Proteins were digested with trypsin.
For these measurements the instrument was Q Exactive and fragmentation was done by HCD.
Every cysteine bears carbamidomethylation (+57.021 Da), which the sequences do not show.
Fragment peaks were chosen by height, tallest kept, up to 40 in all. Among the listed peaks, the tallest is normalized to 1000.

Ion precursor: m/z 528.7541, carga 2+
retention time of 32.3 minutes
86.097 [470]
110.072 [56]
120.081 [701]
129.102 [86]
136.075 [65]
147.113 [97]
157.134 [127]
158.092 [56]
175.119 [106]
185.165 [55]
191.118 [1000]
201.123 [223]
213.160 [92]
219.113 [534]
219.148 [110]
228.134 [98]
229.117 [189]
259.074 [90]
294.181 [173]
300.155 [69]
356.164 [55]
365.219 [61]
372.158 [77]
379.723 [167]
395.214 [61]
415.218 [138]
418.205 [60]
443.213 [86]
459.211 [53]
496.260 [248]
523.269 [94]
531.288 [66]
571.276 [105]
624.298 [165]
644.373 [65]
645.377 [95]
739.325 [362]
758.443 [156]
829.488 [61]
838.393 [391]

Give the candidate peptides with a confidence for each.
AFVDTNDFK
Conf.: 0.99
Could also be: none

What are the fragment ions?
191.12 -> a2; 120.08 -> imm. F; 219.11 -> b2; 838.39 -> y7; 739.33 -> y6; 294.18 -> y2; 624.30 -> y5; 147.11 -> y1; 129.10 -> y1-H2O

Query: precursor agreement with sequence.
The expected m/z is 528.7535, making the error +1.2 ppm.

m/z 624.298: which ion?
The signal at m/z 624.298 corresponds to y5, namely the last 5 residues (TNDFK), charge 1+.